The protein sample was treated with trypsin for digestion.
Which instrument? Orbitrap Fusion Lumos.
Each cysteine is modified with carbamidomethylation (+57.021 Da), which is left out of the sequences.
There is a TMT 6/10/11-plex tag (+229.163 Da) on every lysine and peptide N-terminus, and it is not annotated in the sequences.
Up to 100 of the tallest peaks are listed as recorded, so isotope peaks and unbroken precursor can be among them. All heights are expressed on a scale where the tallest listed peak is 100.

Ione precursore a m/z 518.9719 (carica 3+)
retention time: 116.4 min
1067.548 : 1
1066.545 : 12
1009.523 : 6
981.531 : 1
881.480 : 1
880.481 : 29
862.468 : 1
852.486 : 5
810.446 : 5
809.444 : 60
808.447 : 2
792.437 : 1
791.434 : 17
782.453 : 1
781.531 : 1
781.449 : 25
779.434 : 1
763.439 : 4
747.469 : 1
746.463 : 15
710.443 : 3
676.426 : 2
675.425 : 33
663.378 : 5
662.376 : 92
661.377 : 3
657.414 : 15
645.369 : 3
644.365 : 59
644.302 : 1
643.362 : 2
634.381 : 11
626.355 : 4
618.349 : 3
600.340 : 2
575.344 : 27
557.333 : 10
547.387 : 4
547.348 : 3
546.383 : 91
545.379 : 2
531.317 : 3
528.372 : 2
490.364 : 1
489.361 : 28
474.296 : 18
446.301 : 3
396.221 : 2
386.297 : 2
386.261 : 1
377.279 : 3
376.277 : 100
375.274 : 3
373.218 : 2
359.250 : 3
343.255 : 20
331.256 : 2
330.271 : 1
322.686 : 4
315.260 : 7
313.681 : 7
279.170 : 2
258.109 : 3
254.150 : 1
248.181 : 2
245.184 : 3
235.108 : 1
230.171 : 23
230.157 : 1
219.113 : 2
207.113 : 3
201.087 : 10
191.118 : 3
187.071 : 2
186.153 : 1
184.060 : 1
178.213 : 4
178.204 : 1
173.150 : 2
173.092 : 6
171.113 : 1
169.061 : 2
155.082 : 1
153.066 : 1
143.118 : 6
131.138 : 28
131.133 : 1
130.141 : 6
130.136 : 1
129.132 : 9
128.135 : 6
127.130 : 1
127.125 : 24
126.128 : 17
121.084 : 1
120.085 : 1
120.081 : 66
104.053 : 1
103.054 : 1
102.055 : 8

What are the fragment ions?
Imm-E (102.06), Imm-M (104.05), Imm-F (120.08), Imm-F isotope (121.08), reporter (126.13), reporter (127.13), reporter (127.13), reporter (128.14), reporter (129.13), reporter (130.14), reporter (130.14), reporter (131.13), reporter (131.14), internal GL-CO (143.12), internal EG-H2O (169.06), internal GL (171.11), internal AE-CO (173.09), internal EG (187.07), internal FA-CO (191.12), internal AE (201.09), internal SF-CO (207.11), internal FA (219.11), cleaved tag (230.17), internal SF (235.11), y2 2+ (245.18), internal AEG (258.11), a1 (315.26), b1 (343.26), y1-NH3 (359.25), y1 (376.28), y1 isotope (377.28), a2 (446.30), b2 (474.30), y2 (489.36), y2 isotope (490.36), y3-H2O (528.37), y3 (546.38), a3 (547.35), y3 isotope (547.39), b3-H2O (557.33), b3 (575.34), a4 (634.38), b4-H2O (644.37), b4-H2O isotope (645.37), y4-H2O (657.41), b4 (662.38), b4 isotope (663.38), y4 (675.43), y4 isotope (676.43), y5 (746.46), y5 isotope (747.47), a5 (781.45), a5 isotope (782.45), b5-H2O (791.43), b5-H2O isotope (792.44), b5 (809.44), b5 isotope (810.45), a6 (852.49), b6-H2O (862.47), b6 (880.48), b6 isotope (881.48), a7 (981.53), b7 (1009.52), b8 (1066.55), b8 isotope (1067.55)

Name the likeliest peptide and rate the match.
- LMTSFAEGLK (prob. 0.99)

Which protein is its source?
Apolipoprotein C-I (APOC1, P0DM82), residues 62 to 71.